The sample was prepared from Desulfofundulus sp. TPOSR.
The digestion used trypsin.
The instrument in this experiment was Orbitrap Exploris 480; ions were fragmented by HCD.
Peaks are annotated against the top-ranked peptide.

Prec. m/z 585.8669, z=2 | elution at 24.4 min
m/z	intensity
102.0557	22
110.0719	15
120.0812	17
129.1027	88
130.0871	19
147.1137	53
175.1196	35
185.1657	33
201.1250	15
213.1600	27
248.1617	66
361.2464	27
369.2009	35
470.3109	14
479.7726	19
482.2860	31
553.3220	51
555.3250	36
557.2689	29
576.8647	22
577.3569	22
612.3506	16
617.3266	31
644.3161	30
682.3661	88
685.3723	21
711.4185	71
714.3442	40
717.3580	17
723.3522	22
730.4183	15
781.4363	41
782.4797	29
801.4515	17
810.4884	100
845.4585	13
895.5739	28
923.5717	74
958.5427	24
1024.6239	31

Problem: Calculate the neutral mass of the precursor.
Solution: From (m/z − 1.00728) × 2 we get 1169.719 Da.

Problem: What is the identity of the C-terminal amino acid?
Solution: That is lysine (K).

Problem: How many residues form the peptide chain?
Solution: 11 residues in total.

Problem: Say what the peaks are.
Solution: 129.10 = y1-H2O, 130.09 = y1-NH3, 147.11 = y1, 248.16 = y2, 361.25 = y3, 555.33 = b5, 576.86 = p-H2O²⁺, 577.36 = p-NH3²⁺, 612.35 = b6, 711.42 = b7, 810.49 = b8, 895.57 = a9, 923.57 = b9, 1024.62 = b10

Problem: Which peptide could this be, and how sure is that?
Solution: RLGLDGVVLTK
Conf.: 0.99

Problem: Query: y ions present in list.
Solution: y1, y2 and y3.

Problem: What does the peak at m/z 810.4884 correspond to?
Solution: Identity of m/z 810.4884: b8 - the first 8 residues (RLGLDGVV), charge 1+.

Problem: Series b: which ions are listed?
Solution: b5, b6, b7, b8, b9 and b10.